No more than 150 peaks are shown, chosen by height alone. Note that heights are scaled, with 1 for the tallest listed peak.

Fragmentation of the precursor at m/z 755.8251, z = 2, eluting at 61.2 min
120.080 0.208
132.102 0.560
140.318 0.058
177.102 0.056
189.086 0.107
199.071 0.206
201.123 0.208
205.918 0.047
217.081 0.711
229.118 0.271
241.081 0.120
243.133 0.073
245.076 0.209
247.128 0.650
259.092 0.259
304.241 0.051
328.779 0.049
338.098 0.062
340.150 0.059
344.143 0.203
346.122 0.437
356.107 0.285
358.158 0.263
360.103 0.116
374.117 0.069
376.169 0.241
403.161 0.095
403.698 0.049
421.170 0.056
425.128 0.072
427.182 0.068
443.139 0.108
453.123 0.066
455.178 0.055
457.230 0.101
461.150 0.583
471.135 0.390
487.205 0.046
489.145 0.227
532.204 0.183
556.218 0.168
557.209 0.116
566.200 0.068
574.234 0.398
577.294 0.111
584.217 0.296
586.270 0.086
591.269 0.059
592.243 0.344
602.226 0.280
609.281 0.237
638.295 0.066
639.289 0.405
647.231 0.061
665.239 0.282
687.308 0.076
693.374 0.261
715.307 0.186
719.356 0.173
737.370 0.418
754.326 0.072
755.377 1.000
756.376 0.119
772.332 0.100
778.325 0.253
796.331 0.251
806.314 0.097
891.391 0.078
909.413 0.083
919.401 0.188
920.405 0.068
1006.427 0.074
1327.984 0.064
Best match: EEDDLLGFSEEDL (prob. 0.99)
Calculated mass: 1509.6359 Da; Error: -0.1 ppm; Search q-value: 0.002; Precursor neutral mass: 1509.636 Da
Ions assigned: 120.080 immonium F; 132.102 y1; 189.086 int SE-CO; 199.071 int SE-H2O; 217.081 int SE; 229.118 y2-H2O; 241.081 b2-H2O; 245.076 int ED; 247.128 y2; 259.092 b2; 344.143 int DDL; 346.122 a3; 356.107 b3-H2O; 358.158 y3-H2O; 360.103 int EDD; 374.117 b3; 376.169 y3; 421.170 int GFSE; 457.230 int DDLL; 461.150 a4; 471.135 b4-H2O; 487.205 y4-H2O; 489.145 b4; 574.234 y5-H2O; 584.217 b5-H2O; 592.243 y5; 602.226 b5; 715.307 b6; 772.332 b7; 778.325 y7-H2O; 796.331 y7; 909.413 y8; 919.401 b8; 920.405 b8 13C; 1006.427 b9

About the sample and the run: Bottom-up proteomic characterization of crude venom from the Amazonian scorpion Tityus metuendus, part of a comparison of venoms from three Amazonian scorpion species with Tityus serrulatus as reference. This dataset holds a single run of T. metuendus venom digested with the multi-enzymatic limited digestion (MELD) protocol. Recorded for this sample: organism: Tityus metuendus; material: crude soluble venom; extract: multi-enzymatic limited digestion (trypsin, Glu-C, chymotrypsin); method: nanoLC-MS/MS, Q Exactive Plus, positive mode, DDA Top12. Precursor fragmentation: HCD.